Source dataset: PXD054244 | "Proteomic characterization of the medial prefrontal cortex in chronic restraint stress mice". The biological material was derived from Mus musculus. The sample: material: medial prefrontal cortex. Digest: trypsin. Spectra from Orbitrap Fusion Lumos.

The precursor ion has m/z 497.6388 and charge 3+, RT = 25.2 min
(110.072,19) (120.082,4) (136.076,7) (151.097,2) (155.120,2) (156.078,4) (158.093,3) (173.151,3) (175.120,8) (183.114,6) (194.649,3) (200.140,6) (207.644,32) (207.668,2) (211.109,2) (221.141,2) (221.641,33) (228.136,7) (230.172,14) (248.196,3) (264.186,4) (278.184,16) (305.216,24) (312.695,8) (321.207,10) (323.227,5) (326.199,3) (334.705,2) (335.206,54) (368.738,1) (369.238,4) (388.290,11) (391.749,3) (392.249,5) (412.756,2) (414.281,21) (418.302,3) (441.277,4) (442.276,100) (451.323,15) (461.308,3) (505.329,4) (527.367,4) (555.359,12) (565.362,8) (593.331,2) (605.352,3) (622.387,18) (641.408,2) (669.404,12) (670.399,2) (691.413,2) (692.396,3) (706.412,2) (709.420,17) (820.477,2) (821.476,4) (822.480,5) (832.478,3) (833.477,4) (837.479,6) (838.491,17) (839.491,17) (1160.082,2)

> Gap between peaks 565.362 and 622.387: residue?
Observed difference: 57.025. Matching residue: glycine (G). Residue mass: 57.021.

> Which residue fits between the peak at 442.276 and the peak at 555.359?
A gap of 113.083 fits leucine or isoleucine (L/I), residue mass 113.084.

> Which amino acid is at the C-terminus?
It is lysine (K).

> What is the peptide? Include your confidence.
[TMTpro]-HLNLSGNK[TMTpro], probability 0.99

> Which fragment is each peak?
immonium H = 110.072; int. LN-28 = 200.140; b1^2 = 221.641; int. LN = 228.136; b2^2 = 278.184; intact tag = 305.216; b3-18^2 = 326.199; b3^2 = 335.206; b4^2 = 391.749; a1 = 414.281; b1 = 442.276; y1 = 451.323; a2 = 527.367; b2 = 555.359; y2 = 565.362; y3 = 622.387; a3 = 641.408; b3 = 669.404; y4-18 = 691.413; y4-17 = 692.396; y4 = 709.420

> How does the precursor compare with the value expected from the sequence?
Theoretical m/z 497.6360; mass error +5.6 ppm.

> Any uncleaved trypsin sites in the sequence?
No missed sites.

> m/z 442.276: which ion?
The m/z 442.276 peak is b1, meaning the first residue (H), charge 1+.